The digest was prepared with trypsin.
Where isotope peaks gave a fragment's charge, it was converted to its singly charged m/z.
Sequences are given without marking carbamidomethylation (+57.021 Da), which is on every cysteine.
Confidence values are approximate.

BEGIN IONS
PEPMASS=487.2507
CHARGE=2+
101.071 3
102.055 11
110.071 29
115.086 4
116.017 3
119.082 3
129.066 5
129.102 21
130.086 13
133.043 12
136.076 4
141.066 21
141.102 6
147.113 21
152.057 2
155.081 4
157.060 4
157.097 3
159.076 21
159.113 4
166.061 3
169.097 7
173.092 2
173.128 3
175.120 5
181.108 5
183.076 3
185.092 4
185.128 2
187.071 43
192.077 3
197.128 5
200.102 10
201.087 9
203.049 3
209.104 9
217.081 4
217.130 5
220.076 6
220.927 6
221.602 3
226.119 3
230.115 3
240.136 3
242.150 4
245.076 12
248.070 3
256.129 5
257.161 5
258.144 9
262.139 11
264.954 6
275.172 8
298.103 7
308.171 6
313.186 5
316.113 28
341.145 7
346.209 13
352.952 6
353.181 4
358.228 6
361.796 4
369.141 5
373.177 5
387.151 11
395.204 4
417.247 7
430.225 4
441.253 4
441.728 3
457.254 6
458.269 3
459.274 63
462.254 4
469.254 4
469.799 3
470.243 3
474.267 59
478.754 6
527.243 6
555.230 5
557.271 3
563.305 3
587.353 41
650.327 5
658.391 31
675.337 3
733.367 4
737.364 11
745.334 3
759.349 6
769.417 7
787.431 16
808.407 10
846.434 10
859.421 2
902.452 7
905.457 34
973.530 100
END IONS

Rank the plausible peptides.
ADEALGAAQK [high, 99%]

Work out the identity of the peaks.
ion	m/z
y1 +K	147.113
y2 +Q	275.172
y3 +A	346.209
y4 +A	417.247
y5 +G	474.267
y6 +L	587.353
y7 +A	658.391
y8 +E	787.431
y9 +D	902.452
b2 +AD	187.071
b3 +E	316.113
b4 +A	387.151
y1-H2O	129.102
y1-NH3	130.086
y2-H2O	257.161
y2-NH3	258.144
y8-H2O	769.417
b3-H2O	298.103
b4-H2O	369.141
a2	159.076
int(GAA)	200.102
int(ALG)	242.150
int(ALGA)	313.186
immonium Q	101.071
immonium E	102.055